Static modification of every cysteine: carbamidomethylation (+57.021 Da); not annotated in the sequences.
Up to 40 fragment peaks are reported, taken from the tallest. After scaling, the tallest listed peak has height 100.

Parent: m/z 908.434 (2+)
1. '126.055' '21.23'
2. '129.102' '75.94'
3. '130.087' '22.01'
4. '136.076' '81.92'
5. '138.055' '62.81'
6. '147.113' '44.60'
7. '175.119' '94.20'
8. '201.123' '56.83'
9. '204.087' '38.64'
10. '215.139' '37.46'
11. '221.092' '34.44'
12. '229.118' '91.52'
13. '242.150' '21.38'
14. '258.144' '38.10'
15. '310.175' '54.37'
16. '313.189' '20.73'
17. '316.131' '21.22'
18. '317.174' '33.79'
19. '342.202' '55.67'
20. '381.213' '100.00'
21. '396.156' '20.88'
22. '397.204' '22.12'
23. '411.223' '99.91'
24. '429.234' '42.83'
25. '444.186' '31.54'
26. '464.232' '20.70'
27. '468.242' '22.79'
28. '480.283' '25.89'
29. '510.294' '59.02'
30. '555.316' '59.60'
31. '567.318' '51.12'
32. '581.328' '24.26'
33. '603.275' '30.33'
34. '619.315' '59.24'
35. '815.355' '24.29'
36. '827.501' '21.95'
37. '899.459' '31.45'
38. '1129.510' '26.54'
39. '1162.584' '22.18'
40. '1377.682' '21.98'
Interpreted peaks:
147.113: y1
619.315: y5
221.092: b2
129.102: y1-H2O
130.087: y1-NH3
258.144: y2-H2O
555.316: y5-CH4SO
136.076: imm. Y
Likeliest peptide: YGVEYIQTNEPM[Oxidation]VEK 0.60; or something else 0.40
Measured neutral mass: 1814.853 Da

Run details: Sample species: Schistosoma mansoni. The sample: material: male head; time: adult, 45 days after mouse infection; sex: male. The proteins underwent trypsin digestion.